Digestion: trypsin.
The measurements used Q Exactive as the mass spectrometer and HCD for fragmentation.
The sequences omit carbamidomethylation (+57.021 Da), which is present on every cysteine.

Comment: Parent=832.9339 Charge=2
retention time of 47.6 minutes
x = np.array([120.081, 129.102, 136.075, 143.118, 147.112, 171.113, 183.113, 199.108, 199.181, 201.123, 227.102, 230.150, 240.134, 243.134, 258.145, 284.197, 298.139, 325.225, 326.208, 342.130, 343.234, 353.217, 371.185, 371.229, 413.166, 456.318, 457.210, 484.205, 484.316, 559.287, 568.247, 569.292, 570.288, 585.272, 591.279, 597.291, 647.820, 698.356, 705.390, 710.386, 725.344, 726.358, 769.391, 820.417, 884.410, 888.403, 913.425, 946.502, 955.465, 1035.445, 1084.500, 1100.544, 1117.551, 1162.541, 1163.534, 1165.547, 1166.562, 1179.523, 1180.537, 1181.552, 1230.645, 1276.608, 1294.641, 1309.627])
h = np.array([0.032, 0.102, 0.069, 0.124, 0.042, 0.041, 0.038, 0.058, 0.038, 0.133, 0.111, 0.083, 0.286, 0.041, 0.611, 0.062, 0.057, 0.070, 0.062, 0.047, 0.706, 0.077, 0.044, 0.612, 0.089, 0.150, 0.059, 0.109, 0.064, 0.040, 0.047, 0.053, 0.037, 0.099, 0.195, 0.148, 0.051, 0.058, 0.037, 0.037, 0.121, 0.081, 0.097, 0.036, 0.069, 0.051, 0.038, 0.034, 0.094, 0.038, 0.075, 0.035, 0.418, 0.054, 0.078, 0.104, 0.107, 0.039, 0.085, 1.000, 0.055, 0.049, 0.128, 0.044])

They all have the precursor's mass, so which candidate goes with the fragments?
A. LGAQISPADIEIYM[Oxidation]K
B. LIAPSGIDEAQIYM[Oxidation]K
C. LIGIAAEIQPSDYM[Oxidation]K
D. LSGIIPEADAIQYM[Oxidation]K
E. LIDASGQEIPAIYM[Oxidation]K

LSGIIPEADAIQYM[Oxidation]K (D).

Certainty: 99%
Identified fragments: 1181.55 is y10; 343.23 is a4; 371.23 is b4; 258.15 is b3; 1117.55 is y10-CH4SO; 240.13 is b3-H2O; 591.28 is y10++; 456.32 is a5; 597.29 is internal PEADAI; 201.12 is b2; 1294.64 is y11; 143.12 is internal GI-CO; 227.10 is internal PE; 484.21 is internal PEADA; 129.10 is y1-H2O; 585.27 is y4; 769.39 is y6; 955.47 is y8; 413.17 is internal PEAD; 230.15 is a3; 1163.53 is y10-H2O; 353.22 is b4-H2O; 1084.50 is y9; 136.08 is Imm-Y; 884.41 is y7; 484.32 is b5; 284.20 is internal GII; 457.21 is y3; 698.36 is y5; 199.11 is internal PE-CO; 298.14 is internal PEA; 1230.65 is y11-CH4SO; 647.82 is y11++; 1276.61 is y11-H2O; 568.25 is y4-NH3; 147.11 is y1; 171.11 is internal GI; 183.11 is b2-H2O; 705.39 is y6-CH4SO; 820.42 is y7-CH4SO